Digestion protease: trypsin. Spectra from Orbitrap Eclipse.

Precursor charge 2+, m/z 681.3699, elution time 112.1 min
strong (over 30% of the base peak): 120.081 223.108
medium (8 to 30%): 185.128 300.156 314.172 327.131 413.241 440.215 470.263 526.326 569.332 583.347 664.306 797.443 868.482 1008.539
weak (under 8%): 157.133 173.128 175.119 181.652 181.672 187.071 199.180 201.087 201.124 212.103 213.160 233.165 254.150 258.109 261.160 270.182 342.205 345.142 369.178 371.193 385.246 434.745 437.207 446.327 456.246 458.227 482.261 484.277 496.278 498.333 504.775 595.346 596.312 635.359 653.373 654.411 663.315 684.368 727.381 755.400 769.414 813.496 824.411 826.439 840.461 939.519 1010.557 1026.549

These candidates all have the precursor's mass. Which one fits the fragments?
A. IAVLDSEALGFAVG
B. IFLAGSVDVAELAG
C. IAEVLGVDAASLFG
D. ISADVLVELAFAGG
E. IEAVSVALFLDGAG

IAEVLGVDAASLFG, choice C. Totals of matched b and y ions: 1 for A, 1 for B, 10 for C, 1 for D and 2 for E.

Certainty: 0.99
Fragment matches: y2 (223.108), b2 (185.128), b3 (314.172), b4 (413.241), b5 (526.326), b6 (583.347), b8 (797.443), b9 (868.482), b10 (939.519), b11 (1026.549), b11-H2O (1008.539), a2 (157.133), a4 (385.246), a5 (498.333), int(SL-CO) (173.128), int(DA) (187.071), int(AE) (201.087), int(SL) (201.124), int(VL) (213.160), int(LF-CO) (233.165), int(DAA) (258.109), int(LF) (261.160), int(VLG) (270.182), int(AEV) (300.156), int(EVL) (342.205), int(DAAS) (345.142), imm. F (120.081)